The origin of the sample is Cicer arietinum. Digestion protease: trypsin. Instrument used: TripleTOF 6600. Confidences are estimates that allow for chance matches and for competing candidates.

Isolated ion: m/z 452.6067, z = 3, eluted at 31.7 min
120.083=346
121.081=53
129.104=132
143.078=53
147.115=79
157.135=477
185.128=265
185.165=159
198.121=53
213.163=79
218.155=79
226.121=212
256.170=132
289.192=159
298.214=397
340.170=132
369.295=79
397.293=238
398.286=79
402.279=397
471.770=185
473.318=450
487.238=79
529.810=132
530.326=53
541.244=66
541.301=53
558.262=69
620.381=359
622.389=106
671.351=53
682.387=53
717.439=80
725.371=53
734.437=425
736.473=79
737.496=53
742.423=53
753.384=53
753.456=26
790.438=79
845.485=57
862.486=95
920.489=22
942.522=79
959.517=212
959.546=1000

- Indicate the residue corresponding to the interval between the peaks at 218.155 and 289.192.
  A gap of 71.037 fits alanine (A), residue mass 71.037.

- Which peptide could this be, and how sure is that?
  1. ALIVPQNFAIAAK: confident

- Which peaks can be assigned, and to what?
  147.115 → y1
218.155 → y2
289.192 → y3
402.279 → y4
473.318 → y5
620.381 → y6
734.437 → y7
862.486 → y8
959.517 → y9
529.810 → y10 2+
185.128 → b2
298.214 → b3
622.389 → b6
129.104 → y1-H2O
942.522 → y9-NH3
157.135 → a2
185.165 → int(IV-CO)
213.163 → int(IV)
226.121 → int(PQ)
256.170 → int(AIA)
120.083 → imm(F)